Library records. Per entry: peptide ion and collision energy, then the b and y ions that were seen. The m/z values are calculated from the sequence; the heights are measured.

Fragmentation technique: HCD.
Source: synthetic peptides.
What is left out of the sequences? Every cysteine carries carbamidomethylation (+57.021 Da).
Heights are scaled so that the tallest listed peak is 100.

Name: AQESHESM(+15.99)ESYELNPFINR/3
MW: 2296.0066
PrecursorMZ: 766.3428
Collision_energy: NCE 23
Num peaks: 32
175.119 2 y1
200.103 2 b2
289.162 10 y2
323.687 23 y5^2
329.146 1 b3
380.709 8 y6^2
402.246 4 y3
437.251 2 y7^2
458.677 1 b8^2
501.772 2 y8^2
523.198 7 b9^2
549.314 4 y4
566.714 17 b10^2
583.304 2 y9^2
646.367 100 y5
648.246 9 b11^2
712.767 68 b12^2
760.410 56 y6
769.309 27 b13^2
769.311 27 b7
826.331 25 b14^2
873.494 28 y7
916.346 4 b8
948.391 2 b16^2
1002.537 19 y8
1045.389 8 b9
1049.463 1 y17^2
1132.421 10 b10
1165.600 6 y9
1295.484 5 b11
1424.527 7 b12
1537.611 2 b13

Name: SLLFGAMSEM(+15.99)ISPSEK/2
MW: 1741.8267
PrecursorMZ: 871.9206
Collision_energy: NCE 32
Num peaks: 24
147.113 10 y1
201.123 100 b2
314.207 59 b3
363.187 12 y3
460.240 91 y4
518.297 2 b5
547.272 66 y5
577.757 2 y10^2
589.334 7 b6
641.786 2 y12^2
660.356 17 y6
715.321 4 y13^2
720.375 3 b7
807.392 15 y7
807.407 15 b8
936.434 14 y8
936.450 14 b9
1023.466 37 y9
1083.485 3 b10
1154.507 28 y10
1225.544 11 y11
1282.565 47 y12
1429.634 22 y13
1542.718 4 y14

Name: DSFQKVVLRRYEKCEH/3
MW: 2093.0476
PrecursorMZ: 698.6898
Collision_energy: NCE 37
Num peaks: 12
156.077 100 y1
203.066 7 b2
285.119 5 y2
445.150 3 y3
695.356 3 y10^2
744.891 6 y11^2
804.425 10 b7
808.938 15 y12^2
825.460 4 b13^2
872.967 10 y13^2
946.502 9 y14^2
969.996 7 b15^2

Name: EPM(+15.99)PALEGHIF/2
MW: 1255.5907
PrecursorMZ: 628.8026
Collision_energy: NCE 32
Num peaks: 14
166.086 25 y1
227.103 7 b2
279.170 12 y2
374.138 5 b3
416.229 18 y3
442.237 23 y8^2
473.251 29 y4
515.755 11 y9^2
564.281 4 y10^2
602.293 33 y5
715.377 33 y6
786.414 22 y7
883.467 100 y8
1030.503 7 y9

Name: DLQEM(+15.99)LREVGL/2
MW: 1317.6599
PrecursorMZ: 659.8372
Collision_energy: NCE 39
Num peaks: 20
132.102 66 y1
189.123 100 y2
229.118 90 b2
288.192 6 y3
357.177 30 b3
417.231 6 y7^2
417.234 6 y4
451.724 4 b7^2
486.219 17 b4
573.336 72 y5
594.290 5 b10^2
633.255 4 b5
686.420 64 y6
833.455 35 y7
902.440 12 b7
962.498 48 y8
1031.483 24 b8
1090.556 17 y9
1130.551 4 b9
1187.573 3 b10

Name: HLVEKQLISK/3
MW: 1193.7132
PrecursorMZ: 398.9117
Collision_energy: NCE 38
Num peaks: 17
147.113 32 y1
234.145 76 y2
240.134 22 b4^2
251.150 100 b2
304.182 2 b5^2
347.229 18 y3
350.219 33 b3
368.211 5 b6^2
424.753 3 b7^2
460.313 10 y4
479.261 21 b4
588.372 3 y5
607.356 7 b5
716.466 2 y6
735.415 1 b6
845.509 2 y7
848.499 1 b7

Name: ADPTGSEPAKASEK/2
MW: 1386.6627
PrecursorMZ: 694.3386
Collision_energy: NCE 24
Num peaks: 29
147.113 1 y1
187.071 1 b2
276.155 1 y2
284.124 1 b3
363.187 1 y3
385.172 1 b4
434.225 1 y4
442.193 1 b5
502.256 1 y10^2
529.225 1 b6
552.780 1 y11^2
562.320 1 y5
601.307 100 y12^2
621.286 1 b13^2
633.357 1 y6
658.268 2 b7
658.820 4 y13^2
730.409 6 y7
755.321 1 b8
826.358 1 b9
859.452 1 y8
946.484 2 y9
954.453 1 b10
1003.505 4 y10
1025.490 1 b11
1104.553 1 y11
1112.522 1 b12
1201.606 1 y12
1241.564 1 b13

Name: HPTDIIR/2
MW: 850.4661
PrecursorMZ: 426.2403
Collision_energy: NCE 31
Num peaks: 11
175.119 19 y1
235.119 50 b2
288.203 2 y2
357.711 26 y6^2
401.287 23 y3
451.194 2 b4
516.314 14 y4
564.278 2 b5
617.362 34 y5
677.362 1 b6
714.414 100 y6

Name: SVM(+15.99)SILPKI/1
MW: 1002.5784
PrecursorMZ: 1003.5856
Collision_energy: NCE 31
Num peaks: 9
187.108 5 b2
260.197 18 y2
334.143 30 b3
357.250 100 y3
421.175 43 b4
470.334 47 y4
534.259 17 b5
647.343 12 b6
670.450 4 y6

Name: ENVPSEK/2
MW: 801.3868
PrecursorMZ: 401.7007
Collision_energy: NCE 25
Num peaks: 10
147.113 7 y1
230.624 6 y4^2
244.093 13 b2
276.155 4 y2
280.158 2 y5^2
343.161 2 b3
363.187 18 y3
460.240 100 y4
559.309 11 y5
673.352 3 y6

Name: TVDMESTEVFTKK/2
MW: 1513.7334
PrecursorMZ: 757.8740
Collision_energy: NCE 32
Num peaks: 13
147.113 15 y1
201.123 66 b2
275.208 16 y2
316.150 94 b3
376.255 23 y3
523.324 38 y4
600.302 11 y10^2
657.816 32 y11^2
852.483 19 y7
939.515 60 y8
1068.557 43 y9
1199.598 42 y10
1314.625 100 y11

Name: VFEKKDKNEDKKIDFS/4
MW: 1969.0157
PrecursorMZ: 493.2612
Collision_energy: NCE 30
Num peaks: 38
106.050 16 y1
247.144 7 b2
253.118 7 y2
316.692 1 b5^2
368.145 1 y3
369.213 3 y6^2
374.205 1 b6^2
376.187 1 b3
411.875 1 b10^3
426.727 5 y7^2
438.253 1 b7^2
489.588 1 y12^3
495.274 1 b8^2
497.272 3 b12^3
504.282 1 b4
532.286 7 y13^3
534.966 4 b13^3
548.269 2 y9^2
559.796 4 b9^2
573.309 10 b14^3
575.300 17 y14^3
609.324 3 y5
612.317 6 y10^2
617.309 6 b10^2
622.332 20 b15^3
624.323 100 y15^3
632.377 1 b5
669.830 3 y11^2
681.357 2 b11^2
733.878 4 y12^2
737.419 3 y6
745.404 4 b12^2
747.404 2 b6
797.925 4 y13^2
801.946 2 b13^2
852.446 1 y7
859.460 1 b14^2
862.447 1 y14^2

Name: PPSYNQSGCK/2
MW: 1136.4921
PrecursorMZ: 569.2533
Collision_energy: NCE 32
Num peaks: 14
147.113 15 y1
195.113 5 b2
282.145 4 b3
307.143 8 y2
364.165 8 y3
451.197 9 y4
520.727 100 y9^2
579.255 4 y5
693.298 11 y6
831.363 7 b8
856.362 16 y7
943.394 27 y8
991.394 4 b9
1040.447 57 y9

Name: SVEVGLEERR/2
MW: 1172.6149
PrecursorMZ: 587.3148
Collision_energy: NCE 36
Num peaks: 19
175.119 78 y1
187.108 100 b2
316.150 82 b3
331.220 38 y2
351.698 4 y5^2
380.209 19 y6^2
415.219 6 b4
429.743 86 y7^2
460.263 17 y3
472.240 7 b5
494.265 45 y8^2
543.799 15 y9^2
589.305 8 y4
702.389 17 y5
759.411 41 y6
843.409 2 b8
858.479 19 y7
987.522 21 y8
999.511 12 b9